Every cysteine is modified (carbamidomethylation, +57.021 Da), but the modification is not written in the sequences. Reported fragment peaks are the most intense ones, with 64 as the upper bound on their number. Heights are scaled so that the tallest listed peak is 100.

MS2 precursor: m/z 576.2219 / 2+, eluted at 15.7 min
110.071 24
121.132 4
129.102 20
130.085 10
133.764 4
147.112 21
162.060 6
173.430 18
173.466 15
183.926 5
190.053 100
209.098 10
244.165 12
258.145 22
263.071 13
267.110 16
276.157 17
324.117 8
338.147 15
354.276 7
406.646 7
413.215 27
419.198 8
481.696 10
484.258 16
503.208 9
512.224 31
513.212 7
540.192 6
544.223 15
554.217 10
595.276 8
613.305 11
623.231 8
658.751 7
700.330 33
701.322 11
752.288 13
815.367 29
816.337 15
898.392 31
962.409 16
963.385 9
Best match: [+42.0106]-M[+15.9949]M[+15.9949]DSEAHEK 99%
Elemental formula: C44H70N12O20S2 | Theoretical neutral mass: 1150.4271 Da | Precursor mass error: +1.9 ppm | Bond coverage: 8 of 8 | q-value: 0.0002 | From protein: Mitochondrial nicotinamide adenine dinucleotide transporter SLC25A51 (Slc25a51, Q5HZI9) | Species: Mus musculus | Observed mass: 1150.429 Da
Annotation:
ion	m/z
b1	190.053
y6	700.330
y8-CH4SO	898.392
y7	815.367
y3	413.215
imm H	110.071
y2-H2O	258.145
y1	147.112
y1-H2O	129.102
y2	276.157
y4	484.258
internal-HE	267.110
y8	962.409
internal-EAH	338.147
prec-CH4SO++	544.223
internal-M[+15.9949]D	263.071
y5	613.305
y8++	481.696
y1-NH3	130.085
y5-H2O	595.276
a1	162.060

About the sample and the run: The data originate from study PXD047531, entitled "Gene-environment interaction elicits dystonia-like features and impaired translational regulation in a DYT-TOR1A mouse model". The sample is from Mus musculus. Sample details: material: cerebral cortex; treatment: naive (no nerve injury); fraction: 5. The enzyme used for digestion was trypsin. Fragment spectra were generated by HCD and measured on Orbitrap Fusion.